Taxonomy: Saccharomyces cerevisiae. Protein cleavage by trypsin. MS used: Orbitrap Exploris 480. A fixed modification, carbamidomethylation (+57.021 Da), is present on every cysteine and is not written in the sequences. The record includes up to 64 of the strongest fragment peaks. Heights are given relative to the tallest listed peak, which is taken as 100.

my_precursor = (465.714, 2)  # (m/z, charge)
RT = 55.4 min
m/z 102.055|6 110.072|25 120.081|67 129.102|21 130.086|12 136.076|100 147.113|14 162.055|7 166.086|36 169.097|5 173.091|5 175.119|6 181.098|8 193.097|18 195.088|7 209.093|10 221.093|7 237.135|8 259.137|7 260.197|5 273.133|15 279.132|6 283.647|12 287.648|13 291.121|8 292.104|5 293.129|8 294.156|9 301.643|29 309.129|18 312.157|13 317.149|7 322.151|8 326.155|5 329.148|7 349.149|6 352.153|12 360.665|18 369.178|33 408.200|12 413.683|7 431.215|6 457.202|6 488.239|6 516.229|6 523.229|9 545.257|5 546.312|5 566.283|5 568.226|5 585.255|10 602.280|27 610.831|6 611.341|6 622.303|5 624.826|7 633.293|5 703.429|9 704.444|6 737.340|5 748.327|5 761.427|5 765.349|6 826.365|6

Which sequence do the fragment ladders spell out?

The precursor appears at m/z 465.714 with charge 2+; its neutral mass is 929.413 Da.

In the y series, reading runs from the C-terminus and begins at water plus a proton (19.018):
y1 166.086: +147.068 = F
y2 329.148: +163.062 = Y
y4 523.229: +194.081 = tentatively G + H, order unknown
y5 622.303: +99.074 = V
Gap from the last y ion to MH+: 308.12 = an unresolved gap

b ladder (N-terminus first), start = proton (1.007):
b? 309.129: +308.122 = an unresolved gap
b? 408.200: +99.071 = V
b? 545.257: +137.057 = H
b? 602.280: +57.023 = G
b? 765.349: +163.069 = Y
From: last b ion; to: whole peptide (MH+ - H2O); difference: 147.06 = F

These steps get as far as <gap 308.122>VHGYF, leaving the gaps open.

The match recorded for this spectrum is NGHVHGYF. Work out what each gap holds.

Gap 308.122 -> NGH (308.123)
Whole peptide: calculated 929.414 Da, measured 929.413.

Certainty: 0.90
Peak assignments: 136.076 = imm. Y; 120.081 = imm. F; 166.086 = y1; 301.643 = b6^2; 602.280 = b6; 110.072 = imm. H; 193.097 = GY-CO internal; 309.129 = b3; 273.133 = b5^2; 408.200 = b4; 585.255 = b6-NH3; 294.156 = GHV internal; 523.229 = y4; 237.135 = HV internal; 291.121 = b3-H2O; 293.129 = b6-NH3^2; 329.148 = y2; 221.093 = GY internal; 195.088 = GH internal; 457.202 = precursor-NH3^2; 765.349 = b7; 431.215 = GHVH internal; 545.257 = b5; 622.303 = y5; 292.104 = b3-NH3